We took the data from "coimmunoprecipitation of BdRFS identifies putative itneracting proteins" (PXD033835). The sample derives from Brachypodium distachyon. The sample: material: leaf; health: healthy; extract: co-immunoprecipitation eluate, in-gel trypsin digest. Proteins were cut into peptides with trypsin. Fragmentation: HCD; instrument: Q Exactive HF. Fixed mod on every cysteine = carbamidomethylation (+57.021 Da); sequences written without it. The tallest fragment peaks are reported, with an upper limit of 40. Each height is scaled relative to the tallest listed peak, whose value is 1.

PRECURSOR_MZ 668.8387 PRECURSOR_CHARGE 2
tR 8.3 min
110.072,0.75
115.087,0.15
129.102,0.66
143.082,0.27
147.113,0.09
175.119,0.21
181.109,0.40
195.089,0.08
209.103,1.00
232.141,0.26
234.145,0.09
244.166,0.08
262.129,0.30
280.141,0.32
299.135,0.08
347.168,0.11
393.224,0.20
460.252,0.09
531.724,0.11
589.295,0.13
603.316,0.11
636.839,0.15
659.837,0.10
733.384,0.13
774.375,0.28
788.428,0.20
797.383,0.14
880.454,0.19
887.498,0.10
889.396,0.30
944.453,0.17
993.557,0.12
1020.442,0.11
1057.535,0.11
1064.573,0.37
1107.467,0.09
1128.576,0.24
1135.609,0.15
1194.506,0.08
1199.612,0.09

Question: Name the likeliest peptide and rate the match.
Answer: HAALFTSTVM[Oxidation]SR [high, 99%]

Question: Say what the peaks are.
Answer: 110.07 (Imm-H); 175.12 (y1); 181.11 (a2); 209.10 (b2); 262.13 (b3-H2O); 280.14 (b3); 393.22 (b4); 636.84 (parent-CH4SO 2+); 659.84 (parent-H2O 2+); 733.38 (y7-CH4SO); 797.38 (y7); 880.45 (y8-CH4SO); 944.45 (y8); 1057.54 (y9); 1064.57 (y10-CH4SO); 1128.58 (y10); 1135.61 (y11-CH4SO); 1199.61 (y11)
Probably co-isolated: AASSMDGQELDGR (2+, m/z 668.79): 143.08 (b2); 232.14 (y2); 347.17 (y3); 460.25 (y4); 589.30 (y5); 774.38 (y7); 889.40 (y8); 1020.44 (y9); 1194.51 (y11)